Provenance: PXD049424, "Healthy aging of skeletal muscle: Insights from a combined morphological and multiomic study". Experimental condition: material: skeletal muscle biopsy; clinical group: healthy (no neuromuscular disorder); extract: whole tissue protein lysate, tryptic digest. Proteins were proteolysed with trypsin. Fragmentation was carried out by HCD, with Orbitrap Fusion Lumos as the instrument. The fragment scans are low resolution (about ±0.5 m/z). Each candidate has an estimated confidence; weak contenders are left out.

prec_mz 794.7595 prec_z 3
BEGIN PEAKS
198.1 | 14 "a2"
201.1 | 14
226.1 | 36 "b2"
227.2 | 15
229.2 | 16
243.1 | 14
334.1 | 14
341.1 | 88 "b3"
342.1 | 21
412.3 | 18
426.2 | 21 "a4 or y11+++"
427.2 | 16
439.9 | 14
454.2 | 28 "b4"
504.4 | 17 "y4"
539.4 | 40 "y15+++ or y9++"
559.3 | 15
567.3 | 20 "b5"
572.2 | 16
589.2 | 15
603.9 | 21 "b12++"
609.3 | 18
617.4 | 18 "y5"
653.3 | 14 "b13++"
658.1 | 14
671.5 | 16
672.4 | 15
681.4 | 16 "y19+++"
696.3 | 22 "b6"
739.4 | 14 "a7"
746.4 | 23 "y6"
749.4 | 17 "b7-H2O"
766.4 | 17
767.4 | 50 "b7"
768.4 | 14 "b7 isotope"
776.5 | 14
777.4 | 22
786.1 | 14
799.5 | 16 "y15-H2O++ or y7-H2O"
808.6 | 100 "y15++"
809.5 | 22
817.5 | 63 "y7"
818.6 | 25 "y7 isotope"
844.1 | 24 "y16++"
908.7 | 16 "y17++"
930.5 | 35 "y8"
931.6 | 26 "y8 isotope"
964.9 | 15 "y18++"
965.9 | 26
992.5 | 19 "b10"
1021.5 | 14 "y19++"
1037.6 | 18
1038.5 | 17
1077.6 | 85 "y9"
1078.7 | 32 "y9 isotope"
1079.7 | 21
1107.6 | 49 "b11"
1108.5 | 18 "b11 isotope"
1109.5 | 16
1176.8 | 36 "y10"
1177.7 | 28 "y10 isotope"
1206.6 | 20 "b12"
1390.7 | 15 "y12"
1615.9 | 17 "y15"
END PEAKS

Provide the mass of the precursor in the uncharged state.
Evaluating 3 × (m/z − 1.00728) gives 2381.257 Da.

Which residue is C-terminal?
The residue is lysine (K).

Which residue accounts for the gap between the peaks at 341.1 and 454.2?
The gap amounts to 113.1; the matching residue is leucine or isoleucine (L/I) at residue mass 113.1.

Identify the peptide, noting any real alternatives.
PQDILEAPGADVVFLAELNKDK
P(correct): 99%

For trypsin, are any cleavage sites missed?
The number of missed sites is 1: after K20.

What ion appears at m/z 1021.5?
m/z 1021.5, ion y19++, the last 19 residues (ILEAPGADVVFLAELNKDK), charge 2+.

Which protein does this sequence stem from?
Titin (TTN, Q8WZ42), residues 13845 to 13866.

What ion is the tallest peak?
The signal at m/z 808.6 corresponds to y15++, namely the last 15 residues (PGADVVFLAELNKDK), charge 2+.